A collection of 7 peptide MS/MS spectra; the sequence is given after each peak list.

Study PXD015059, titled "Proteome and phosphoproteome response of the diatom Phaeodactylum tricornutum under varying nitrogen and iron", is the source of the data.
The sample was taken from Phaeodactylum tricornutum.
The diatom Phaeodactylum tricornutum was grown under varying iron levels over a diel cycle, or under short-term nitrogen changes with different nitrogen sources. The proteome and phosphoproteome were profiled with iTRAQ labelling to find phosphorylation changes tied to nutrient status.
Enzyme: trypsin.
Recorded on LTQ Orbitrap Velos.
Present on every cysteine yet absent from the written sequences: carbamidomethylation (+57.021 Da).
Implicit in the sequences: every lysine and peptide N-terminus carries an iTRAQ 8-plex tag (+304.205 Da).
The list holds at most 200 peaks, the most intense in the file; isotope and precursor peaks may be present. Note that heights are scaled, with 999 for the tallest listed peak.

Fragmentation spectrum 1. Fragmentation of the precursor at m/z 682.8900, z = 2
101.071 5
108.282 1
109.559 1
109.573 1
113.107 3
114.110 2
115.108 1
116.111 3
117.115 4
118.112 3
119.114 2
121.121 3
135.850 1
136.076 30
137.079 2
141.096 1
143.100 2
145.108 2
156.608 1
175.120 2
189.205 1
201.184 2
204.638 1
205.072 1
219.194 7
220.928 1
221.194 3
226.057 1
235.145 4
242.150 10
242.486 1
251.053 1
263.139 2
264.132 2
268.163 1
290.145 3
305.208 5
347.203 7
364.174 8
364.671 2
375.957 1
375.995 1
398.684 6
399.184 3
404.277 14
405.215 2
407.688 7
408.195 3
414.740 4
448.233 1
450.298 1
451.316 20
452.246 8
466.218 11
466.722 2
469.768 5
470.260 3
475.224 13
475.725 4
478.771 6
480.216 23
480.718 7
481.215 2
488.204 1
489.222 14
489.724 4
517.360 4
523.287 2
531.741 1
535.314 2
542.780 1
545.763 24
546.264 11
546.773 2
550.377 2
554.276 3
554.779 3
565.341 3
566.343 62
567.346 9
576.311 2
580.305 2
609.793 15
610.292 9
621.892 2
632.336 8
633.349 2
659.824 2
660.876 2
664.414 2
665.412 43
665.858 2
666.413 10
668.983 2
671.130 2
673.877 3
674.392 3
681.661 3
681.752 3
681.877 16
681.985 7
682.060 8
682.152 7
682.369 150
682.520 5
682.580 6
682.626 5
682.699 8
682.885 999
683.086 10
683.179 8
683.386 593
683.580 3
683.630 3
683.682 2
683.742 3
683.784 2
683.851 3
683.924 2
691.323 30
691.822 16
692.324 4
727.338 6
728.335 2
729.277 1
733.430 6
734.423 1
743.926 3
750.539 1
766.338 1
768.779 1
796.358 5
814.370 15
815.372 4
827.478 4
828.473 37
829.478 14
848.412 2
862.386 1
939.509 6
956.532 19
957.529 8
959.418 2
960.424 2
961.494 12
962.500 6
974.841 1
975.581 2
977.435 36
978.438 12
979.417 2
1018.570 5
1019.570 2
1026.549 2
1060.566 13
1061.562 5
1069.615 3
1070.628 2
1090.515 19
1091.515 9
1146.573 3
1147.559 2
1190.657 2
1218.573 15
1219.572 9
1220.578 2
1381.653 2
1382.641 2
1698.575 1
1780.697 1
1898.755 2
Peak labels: precursor++ 682.885; precursor++ iso1 683.386; b1 404.277; y9 961.494; y6 632.336; y3 347.203; y9 iso1 962.500; b4 733.430; b7 1018.570; b2 517.360; reporter 117.115; reporter 118.112; precursor-H2O++ 673.877; reporter 116.111; reporter 113.107; reporter 121.121; y1 175.120; y8 848.412; b9 1190.657; reporter 114.110; reporter 119.114; b7 iso1 1019.570; reporter 115.108
Putative peptide: VLTDGLDTAR, fairly high
Observed mass: 1363.765 Da

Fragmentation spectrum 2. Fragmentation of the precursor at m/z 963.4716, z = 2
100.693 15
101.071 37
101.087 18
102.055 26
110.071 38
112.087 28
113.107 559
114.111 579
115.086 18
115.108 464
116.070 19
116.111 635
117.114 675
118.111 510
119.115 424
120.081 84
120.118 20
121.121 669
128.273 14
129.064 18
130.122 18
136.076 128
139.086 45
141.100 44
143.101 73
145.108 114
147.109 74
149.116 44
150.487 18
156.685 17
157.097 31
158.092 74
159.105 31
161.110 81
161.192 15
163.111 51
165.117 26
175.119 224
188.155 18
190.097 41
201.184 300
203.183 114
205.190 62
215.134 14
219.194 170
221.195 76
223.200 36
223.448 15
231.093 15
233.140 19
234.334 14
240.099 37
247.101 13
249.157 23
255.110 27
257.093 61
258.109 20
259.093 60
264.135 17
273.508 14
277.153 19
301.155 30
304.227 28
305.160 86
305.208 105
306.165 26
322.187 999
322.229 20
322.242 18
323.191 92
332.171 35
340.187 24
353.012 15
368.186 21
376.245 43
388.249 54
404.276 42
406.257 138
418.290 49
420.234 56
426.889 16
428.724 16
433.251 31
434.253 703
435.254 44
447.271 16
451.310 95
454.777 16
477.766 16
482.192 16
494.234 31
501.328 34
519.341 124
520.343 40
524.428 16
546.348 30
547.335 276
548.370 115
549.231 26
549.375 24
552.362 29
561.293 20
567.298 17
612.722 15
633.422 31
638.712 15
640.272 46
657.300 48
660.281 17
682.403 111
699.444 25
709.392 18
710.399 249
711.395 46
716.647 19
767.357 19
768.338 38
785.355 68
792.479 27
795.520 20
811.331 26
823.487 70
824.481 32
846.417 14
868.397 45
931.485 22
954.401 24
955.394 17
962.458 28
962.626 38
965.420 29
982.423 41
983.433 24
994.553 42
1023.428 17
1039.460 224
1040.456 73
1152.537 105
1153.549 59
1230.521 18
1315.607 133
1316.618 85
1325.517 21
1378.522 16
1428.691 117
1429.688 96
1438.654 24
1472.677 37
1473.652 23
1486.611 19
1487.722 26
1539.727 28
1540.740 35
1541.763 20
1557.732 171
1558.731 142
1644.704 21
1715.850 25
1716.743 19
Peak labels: y2 322.187; b1 434.253; reporter 117.114; reporter 121.121; reporter 116.111; reporter 114.111; reporter 113.107; reporter 118.111; reporter 115.108; reporter 119.115; b2 547.335; b3 710.399; y9-CH4SO 1039.460; y1 175.119; a1 406.257; y11-CH4SO 1315.607; Imm-Y 136.076; a2 519.341; y12-CH4SO 1428.691; a3 682.403; y10-CH4SO 1152.537; y12-CH4SO iso1 1429.688; y2 iso1 323.191; y2-NH3 305.160; y11-CH4SO iso1 1316.618; y1-NH3 158.092; y9-CH4SO iso1 1040.456; b4 823.487; y6 785.355; y10-CH4SO iso1 1153.549; y5 657.300; y5-NH3 640.272; y7-CH4SO 868.397; b1 iso1 435.254; b6 994.553; a2 iso1 520.343; y6-NH3 768.338; Imm-Q 101.071; b10-NH3 1472.677; y4 494.234; Imm-R-NH3 112.087; Imm-E 102.055; y2-NH3 iso1 306.165; internal-LY-CO 249.157; reporter 120.118; internal-LY 277.153; y6-H2O 767.357
Putative peptide: ELYIGNM(+15.99)QYGDFR, high
Observed mass: 1924.929 Da

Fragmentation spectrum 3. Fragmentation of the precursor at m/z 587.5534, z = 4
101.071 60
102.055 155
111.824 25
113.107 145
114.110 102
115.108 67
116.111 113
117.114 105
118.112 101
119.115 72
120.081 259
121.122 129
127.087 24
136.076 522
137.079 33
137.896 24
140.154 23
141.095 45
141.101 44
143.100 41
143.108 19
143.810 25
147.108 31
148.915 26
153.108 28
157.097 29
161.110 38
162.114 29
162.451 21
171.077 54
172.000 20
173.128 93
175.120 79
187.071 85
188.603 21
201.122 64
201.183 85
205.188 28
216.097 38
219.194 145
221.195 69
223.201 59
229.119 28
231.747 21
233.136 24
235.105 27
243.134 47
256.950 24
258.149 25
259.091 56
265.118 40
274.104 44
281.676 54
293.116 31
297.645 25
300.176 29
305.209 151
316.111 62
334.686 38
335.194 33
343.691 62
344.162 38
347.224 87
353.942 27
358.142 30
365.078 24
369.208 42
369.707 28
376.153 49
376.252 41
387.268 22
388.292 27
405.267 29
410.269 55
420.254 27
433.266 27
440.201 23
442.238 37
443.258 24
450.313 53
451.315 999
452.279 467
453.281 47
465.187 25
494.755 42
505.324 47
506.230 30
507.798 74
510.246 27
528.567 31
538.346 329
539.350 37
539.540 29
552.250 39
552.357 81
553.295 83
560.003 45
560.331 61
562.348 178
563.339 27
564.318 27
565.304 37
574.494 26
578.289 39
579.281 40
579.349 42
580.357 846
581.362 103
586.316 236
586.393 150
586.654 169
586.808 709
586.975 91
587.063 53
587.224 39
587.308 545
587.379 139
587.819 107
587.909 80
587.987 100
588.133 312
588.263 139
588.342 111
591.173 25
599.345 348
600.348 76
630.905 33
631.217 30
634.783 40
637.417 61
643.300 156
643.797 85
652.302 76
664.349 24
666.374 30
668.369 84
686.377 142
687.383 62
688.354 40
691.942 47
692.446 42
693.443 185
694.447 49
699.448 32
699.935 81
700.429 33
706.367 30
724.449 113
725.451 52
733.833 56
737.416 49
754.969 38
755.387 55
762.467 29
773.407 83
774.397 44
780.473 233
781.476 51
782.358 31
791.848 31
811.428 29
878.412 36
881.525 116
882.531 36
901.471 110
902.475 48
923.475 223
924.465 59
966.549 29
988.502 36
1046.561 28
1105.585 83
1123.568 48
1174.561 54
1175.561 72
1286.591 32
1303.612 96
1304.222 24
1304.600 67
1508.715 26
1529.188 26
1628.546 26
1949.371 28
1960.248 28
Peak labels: y1 451.315; y2 580.357; Imm-Y 136.076; b1 452.279; b2 599.345; y4 780.473; y3 693.443; y2-H2O 562.348; Imm-E 102.055; intact tag 305.209; reporter 113.107; b3 686.377; reporter 121.122; y5 881.525; reporter 116.111; b5 901.471; reporter 117.114; y2 iso1 581.362; reporter 114.110; reporter 118.112; b9 1303.612; internal-SL-CO 173.128; y3++ 347.224; internal-GE 187.071; b3-H2O 668.369; b4 773.407; b2 iso1 600.348; reporter 119.115; b8 iso1 1175.561; reporter 115.108; internal-SL 201.122; b3 iso1 687.383; internal-GEE 316.111; Imm-Q 101.071; internal-EE 259.091; b8 1174.561; y2-H2O++ 281.676; y4 iso1 781.476; y3 iso1 694.447; b5 iso1 902.475; b1 iso1 453.281; internal-LE 243.134; internal-SGE 274.104; internal-YT 265.118; internal-SQ 216.097; b6 988.502; y5 iso1 882.531; Imm-Y iso1 137.079; b9-NH3 1286.591; y4-H2O 762.467; internal-FS 235.105
Putative peptide: FFSSQSGEEYTSLEK, high
Observed mass: 2346.184 Da

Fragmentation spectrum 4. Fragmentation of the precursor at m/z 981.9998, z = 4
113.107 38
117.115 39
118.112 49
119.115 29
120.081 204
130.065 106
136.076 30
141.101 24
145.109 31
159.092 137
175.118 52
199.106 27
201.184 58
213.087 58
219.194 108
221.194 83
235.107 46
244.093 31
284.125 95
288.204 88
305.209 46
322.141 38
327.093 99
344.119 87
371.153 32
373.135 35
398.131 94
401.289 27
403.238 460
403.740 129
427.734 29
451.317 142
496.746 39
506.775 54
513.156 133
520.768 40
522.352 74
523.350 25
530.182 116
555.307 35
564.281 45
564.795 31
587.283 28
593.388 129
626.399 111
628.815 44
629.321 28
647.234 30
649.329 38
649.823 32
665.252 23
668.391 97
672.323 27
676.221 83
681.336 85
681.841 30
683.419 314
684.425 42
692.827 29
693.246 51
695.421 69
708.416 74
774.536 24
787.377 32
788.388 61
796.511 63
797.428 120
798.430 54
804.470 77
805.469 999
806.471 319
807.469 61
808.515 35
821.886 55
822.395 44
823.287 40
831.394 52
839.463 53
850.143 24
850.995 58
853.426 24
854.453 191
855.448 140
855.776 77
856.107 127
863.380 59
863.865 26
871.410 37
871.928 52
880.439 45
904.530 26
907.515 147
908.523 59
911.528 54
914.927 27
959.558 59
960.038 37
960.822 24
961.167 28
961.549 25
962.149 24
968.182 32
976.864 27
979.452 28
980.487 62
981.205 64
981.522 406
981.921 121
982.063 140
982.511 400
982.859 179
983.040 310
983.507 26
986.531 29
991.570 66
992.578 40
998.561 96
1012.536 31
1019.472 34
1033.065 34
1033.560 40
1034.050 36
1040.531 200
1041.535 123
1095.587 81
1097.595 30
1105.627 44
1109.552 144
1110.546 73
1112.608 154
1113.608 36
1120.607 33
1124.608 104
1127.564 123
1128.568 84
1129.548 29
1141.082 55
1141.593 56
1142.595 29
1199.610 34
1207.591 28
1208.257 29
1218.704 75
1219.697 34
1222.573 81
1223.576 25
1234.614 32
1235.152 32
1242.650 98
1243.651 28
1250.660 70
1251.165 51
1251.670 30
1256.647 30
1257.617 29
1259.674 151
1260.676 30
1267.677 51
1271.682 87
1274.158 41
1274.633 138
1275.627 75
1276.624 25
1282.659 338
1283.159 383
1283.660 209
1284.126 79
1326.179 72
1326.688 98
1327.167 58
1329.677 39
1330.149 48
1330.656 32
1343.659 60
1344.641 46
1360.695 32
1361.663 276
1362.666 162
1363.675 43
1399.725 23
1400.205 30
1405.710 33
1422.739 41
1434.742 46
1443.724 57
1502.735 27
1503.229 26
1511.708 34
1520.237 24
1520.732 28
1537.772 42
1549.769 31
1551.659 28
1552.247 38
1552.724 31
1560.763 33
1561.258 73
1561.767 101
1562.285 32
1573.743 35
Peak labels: y5 805.469; y5++ 403.238; y18++ iso1 1283.159; y18++ 1282.659; y5 iso1 806.471; b9 1361.663; y18++ iso2 1283.660; b6 1040.531; b5 854.453; b9 iso1 1362.666; b7-H2O 1109.552; y1 451.317; b8 1274.633; Imm-W 159.092; y5++ iso1 403.740; y3 593.388; b6 iso1 1041.535; b7 1127.564; b4 797.428; b22++ iso2 1561.767; y19++ iso1 1326.688; b3 668.391; internal-PAD 284.125; b7 iso1 1128.568; b8 iso1 1275.627; y4 708.416; y2 522.352; b7-H2O iso1 1110.546; b22++ iso1 1561.258; y19++ 1326.179; y9-NH3 1250.660; y7 991.570; y5 iso2 807.469; b9-H2O 1343.659; internal-PD 213.087; b4 iso1 798.430; y9 1267.677; reporter 118.112; intact tag 305.209; internal-SF 235.107; b9 iso2 1363.675; y18-NH3++ 1274.158; y7 iso1 992.578; y13++ iso1 1033.560; reporter 117.115; b22-NH3++ 1552.247; internal-SFS 322.141; reporter 113.107; b2 555.307; y13++ 1033.065; b22++ 1560.763; y8 1120.607; internal-SPAD 371.153; a6 1012.536; y14++ 1097.595; Imm-Y 136.076; internal-PADSEM(+15.99) 647.234; y9-NH3 iso1 1251.670; reporter 119.115; y6 904.530; b8 iso2 1276.624
Putative peptide: SYIEGWSFSPADSEM(+15.99)FAKFESVPDAAK, high
Observed mass: 3923.970 Da

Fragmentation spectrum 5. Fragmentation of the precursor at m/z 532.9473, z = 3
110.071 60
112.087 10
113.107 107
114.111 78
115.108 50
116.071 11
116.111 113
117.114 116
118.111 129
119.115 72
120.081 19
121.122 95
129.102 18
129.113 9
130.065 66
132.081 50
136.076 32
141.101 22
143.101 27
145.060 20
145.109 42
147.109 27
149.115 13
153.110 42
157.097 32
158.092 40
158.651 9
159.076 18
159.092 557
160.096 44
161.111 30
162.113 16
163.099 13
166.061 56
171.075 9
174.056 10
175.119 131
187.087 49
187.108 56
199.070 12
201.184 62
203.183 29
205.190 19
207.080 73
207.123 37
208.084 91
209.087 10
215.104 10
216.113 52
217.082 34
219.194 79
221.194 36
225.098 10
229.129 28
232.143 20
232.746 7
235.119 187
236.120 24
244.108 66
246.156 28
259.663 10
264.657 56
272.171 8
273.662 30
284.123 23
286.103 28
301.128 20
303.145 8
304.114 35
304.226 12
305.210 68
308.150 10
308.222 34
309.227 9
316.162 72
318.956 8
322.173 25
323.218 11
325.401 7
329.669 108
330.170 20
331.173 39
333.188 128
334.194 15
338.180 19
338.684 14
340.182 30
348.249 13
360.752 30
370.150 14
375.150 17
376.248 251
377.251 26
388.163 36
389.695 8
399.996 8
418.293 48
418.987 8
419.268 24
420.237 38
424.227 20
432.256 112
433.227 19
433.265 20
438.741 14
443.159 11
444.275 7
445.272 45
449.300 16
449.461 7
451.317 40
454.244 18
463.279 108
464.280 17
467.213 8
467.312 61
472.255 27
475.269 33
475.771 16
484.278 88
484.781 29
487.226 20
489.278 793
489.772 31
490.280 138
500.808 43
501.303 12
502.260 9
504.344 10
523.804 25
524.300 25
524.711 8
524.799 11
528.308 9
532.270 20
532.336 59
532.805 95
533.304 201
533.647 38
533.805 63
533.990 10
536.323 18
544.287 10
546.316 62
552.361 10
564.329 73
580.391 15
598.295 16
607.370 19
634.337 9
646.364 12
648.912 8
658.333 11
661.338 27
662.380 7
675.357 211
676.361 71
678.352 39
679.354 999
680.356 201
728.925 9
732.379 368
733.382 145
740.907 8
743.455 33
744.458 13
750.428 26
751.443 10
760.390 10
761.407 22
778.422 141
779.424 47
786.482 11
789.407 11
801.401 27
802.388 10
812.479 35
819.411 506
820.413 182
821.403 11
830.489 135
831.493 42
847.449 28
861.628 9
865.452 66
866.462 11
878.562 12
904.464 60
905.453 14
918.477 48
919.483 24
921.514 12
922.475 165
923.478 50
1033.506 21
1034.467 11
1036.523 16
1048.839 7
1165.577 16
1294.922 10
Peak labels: b4 679.354; y5 489.278; Imm-W 159.092; y8 819.411; y7 732.379; b1 376.248; y6 675.357; b4 iso1 680.356; y8 iso1 820.413; b7 922.475; y7 iso1 733.382; b5 778.422; y5 iso1 490.280; y1 175.119; reporter 118.111; y3 333.188; reporter 117.114; reporter 116.111; y4 432.256; b2 463.279; y6-NH3++ 329.669; reporter 113.107; reporter 121.122; reporter 114.111; b3 564.329; reporter 119.115; y3-NH3 316.162; y6 iso1 676.361; intact tag 305.210; internal-GW 244.108; b6 865.452; b3-H2O 546.316; b7-H2O 904.464; internal-VS 187.108; internal-GW-CO 216.113; reporter 115.108; b7 iso1 923.478; y9 918.477; b5 iso1 779.424; b2-H2O 445.272; Imm-W iso1 160.096; y1-NH3 158.092; internal-SGWG 388.163; internal-STD 304.114; internal-TD 217.082; internal-GV 157.097; internal-STD-H2O 286.103; y2 246.156; y2-NH3 229.129; b6-H2O 847.449; y8-H2O 801.401; y5-NH3 472.255; b4-H2O 661.338; b1 iso1 377.251; a5 750.428; y9 iso1 919.483; y10 1033.506; y6-NH3++ iso1 330.170; internal-SG 145.060; internal-GWG 301.128; y6++ 338.180; internal-GV-CO 129.102; internal-SA 159.076; b2 iso1 464.280; b9 1165.577; y3 iso1 334.194; y6++ iso1 338.684; internal-TD-H2O 199.070; b6 iso1 866.462; y6-NH3 658.333; internal-DV 215.104; y8-NH3 802.388; Imm-R-NH3 112.087; Imm-R 129.113
Putative peptide: ASTDVSGWGVSAR, high
Observed mass: 1595.820 Da

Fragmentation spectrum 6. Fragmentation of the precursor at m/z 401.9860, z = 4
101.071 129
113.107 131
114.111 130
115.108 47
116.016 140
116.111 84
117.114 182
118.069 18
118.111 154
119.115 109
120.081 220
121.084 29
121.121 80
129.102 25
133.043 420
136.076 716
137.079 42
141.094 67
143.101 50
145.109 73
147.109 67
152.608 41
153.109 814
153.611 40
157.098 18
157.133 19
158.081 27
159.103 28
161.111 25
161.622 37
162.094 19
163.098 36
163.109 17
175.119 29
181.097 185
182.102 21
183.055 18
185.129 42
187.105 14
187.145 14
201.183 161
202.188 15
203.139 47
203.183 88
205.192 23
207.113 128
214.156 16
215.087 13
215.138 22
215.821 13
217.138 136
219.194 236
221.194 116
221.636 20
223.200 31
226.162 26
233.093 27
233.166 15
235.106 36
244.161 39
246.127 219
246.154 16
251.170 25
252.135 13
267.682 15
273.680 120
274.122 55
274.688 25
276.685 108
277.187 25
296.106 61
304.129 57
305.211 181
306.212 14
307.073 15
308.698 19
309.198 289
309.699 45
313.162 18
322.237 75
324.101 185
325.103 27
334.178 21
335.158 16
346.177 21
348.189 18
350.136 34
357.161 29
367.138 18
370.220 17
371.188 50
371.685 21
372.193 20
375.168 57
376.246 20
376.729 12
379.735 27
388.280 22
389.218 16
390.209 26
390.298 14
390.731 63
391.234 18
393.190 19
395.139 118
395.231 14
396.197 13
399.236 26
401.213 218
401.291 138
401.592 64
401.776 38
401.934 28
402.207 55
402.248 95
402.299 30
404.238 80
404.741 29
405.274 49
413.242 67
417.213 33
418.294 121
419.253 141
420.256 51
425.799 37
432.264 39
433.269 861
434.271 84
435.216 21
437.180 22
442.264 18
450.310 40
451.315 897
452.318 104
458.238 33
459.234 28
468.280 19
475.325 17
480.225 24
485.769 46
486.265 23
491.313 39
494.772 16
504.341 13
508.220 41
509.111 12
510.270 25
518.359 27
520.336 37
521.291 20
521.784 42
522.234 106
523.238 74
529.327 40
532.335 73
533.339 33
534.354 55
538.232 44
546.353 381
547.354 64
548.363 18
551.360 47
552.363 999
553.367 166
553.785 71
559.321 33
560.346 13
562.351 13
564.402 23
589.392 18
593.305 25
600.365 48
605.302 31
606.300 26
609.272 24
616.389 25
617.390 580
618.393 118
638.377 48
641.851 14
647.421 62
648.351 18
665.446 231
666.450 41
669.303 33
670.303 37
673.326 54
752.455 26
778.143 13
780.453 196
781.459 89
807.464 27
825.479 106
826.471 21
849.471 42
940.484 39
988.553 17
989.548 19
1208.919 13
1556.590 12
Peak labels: y2 552.363; y1 451.315; b1 433.269; Imm-Y 136.076; b3 617.390; Imm-C(cam) 133.043; b2 546.353; y3 665.446; internal-CI-CO 246.127; b4 780.453; internal-YC 324.101; reporter 117.114; intact tag 305.211; y2 iso1 553.367; reporter 118.111; reporter 113.107; reporter 114.111; Imm-Q 101.071; internal-AY-CO 207.113; b3 iso1 618.393; internal-AYC 395.139; reporter 119.115; y2++ 276.685; y4 825.479; y1 iso1 452.318; b4 iso1 781.459; b1 iso1 434.271; reporter 116.111; y4-H2O++ 404.238; reporter 121.121; y4++ 413.242; b2 iso1 547.354; internal-YC-CO 296.106; internal-CIT 375.168; y2-H2O 534.354; internal-CI 274.122; a1 405.274; b3-NH3 600.365; reporter 115.108; y5-H2O++ 485.769; internal-YCIT 538.232; Imm-Y iso1 137.079; y6-NH3++ 521.784; internal-IA 185.129; internal-IAYC 508.220; y3 iso1 666.450; b2-NH3 529.327; b5 940.484; internal-AY 235.106; y4-H2O++ iso1 404.741; a2 518.359; y4-H2O 807.464; internal-YC iso1 325.103; y1++ 226.162; a4 752.455; y2++ iso1 277.187; internal-YCI 437.180; internal-IT 215.138; y6-H2O++ 521.291; internal-IA-CO 157.133; a3 589.392; internal-IAY 348.189; y5++ 494.772; y2-H2O++ 267.682; internal-IT-CO 187.145; intact tag iso1 306.212
Putative peptide: QIAYCITK, high
Observed mass: 1603.915 Da

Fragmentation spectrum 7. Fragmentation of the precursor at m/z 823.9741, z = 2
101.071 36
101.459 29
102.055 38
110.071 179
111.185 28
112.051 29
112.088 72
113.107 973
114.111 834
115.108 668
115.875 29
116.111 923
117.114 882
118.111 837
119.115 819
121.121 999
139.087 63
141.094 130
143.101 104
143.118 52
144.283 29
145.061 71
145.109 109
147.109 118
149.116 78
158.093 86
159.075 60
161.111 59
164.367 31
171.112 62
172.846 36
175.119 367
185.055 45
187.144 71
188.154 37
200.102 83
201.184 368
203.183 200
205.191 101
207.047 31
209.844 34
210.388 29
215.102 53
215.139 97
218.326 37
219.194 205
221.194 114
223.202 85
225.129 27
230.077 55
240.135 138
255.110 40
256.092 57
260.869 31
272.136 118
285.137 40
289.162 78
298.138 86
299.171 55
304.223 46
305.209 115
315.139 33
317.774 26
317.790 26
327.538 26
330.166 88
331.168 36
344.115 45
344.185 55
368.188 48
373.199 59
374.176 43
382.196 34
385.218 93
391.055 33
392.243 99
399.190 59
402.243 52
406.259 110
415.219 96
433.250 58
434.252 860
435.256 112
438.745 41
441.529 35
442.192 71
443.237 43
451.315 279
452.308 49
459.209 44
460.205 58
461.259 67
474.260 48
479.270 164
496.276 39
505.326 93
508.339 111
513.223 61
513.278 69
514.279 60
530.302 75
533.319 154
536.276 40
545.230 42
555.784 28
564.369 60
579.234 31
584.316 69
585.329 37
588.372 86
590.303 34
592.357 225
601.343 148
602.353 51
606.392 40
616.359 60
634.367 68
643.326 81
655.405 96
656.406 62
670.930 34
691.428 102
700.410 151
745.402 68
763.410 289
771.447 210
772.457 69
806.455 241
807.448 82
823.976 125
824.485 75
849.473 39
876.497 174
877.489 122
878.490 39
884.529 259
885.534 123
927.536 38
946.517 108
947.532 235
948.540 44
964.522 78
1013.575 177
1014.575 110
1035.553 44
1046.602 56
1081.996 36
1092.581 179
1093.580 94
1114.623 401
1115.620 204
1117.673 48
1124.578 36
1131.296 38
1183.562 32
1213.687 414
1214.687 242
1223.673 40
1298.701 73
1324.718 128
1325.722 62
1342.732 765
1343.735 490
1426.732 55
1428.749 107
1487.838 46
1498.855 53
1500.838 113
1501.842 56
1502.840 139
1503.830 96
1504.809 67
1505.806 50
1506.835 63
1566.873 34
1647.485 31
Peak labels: reporter 121.121; reporter 113.107; reporter 116.111; reporter 117.114; b1 434.252; reporter 118.111; reporter 114.111; reporter 119.115; reporter 115.108; y11 1213.687; y10 1114.623; y1 175.119; b4 763.410; y8 884.529; y11 iso1 1214.687; b6 947.532; y7 771.447; y10 iso1 1115.620; y9 1013.575; b5 876.497; b2 533.319; y6 700.410; y5 601.343; precursor++ 823.976; y8 iso1 885.534; y2-NH3 272.136; b1 iso1 435.256; a1 406.259; y9 iso1 1014.575; internal-TELA 415.219; y3-NH3 385.218; a2 505.326; internal-VTE 330.166; y1-NH3 158.093; y2 289.162; y4 530.302; precursor++ iso1 824.485; Imm-R-NH3 112.088; y5-NH3 584.316; y7 iso1 772.457; y4-NH3 513.278; b4-H2O 745.402; b3 634.367; b3-H2O 616.359; b7 1046.602; internal-VAQ 299.171; y3 402.243; b6 iso1 948.540; Imm-E 102.055; internal-VTE iso1 331.168; Imm-Q 101.071
Putative peptide: EVTELAVAQLNR, high
Observed mass: 1645.934 Da